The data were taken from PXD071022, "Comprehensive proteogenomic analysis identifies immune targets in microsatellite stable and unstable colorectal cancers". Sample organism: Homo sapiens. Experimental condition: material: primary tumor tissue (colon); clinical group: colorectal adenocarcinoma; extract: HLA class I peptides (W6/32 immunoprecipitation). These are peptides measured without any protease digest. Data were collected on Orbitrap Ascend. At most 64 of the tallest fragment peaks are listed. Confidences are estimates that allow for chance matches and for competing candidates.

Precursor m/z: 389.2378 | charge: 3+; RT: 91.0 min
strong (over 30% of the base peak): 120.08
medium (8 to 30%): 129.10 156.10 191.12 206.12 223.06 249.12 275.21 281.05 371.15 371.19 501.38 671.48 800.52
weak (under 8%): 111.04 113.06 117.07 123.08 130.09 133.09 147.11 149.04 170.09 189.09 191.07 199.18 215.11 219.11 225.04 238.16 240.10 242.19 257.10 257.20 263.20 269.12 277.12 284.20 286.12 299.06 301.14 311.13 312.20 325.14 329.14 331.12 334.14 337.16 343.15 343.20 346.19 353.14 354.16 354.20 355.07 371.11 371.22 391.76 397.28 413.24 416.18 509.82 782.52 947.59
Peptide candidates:
1. FAFEGILIKK (0.99)
Modifications: none
Calculated monoisotopic mass: 1164.6907 Da
Error: +0.8 ppm
Bonds covered: 7 of 9
Source protein: Bcl-2-related protein A1 (BCL2A1, Q16548)
Location: 93-102
Observed mass: 1164.692 Da
Assignments: {"imm. F": 120.08, "y1-H2O": 129.10, "y1-NH3": 130.09, "y1": 147.11, "a2": 191.12, "b2": 219.11, "int IK": 242.19, "int FE-CO": 249.12, "y2-H2O": 257.20, "y2": 275.21, "int FE": 277.12, "int GIL": 284.20, "int FEG": 334.14, "y7-H2O²⁺": 391.76, "int GILI": 397.28, "int EGIL": 413.24, "y4": 501.38, "y9²⁺": 509.82, "y6": 671.48, "y7-H2O": 782.52, "y7": 800.52, "y8": 947.59}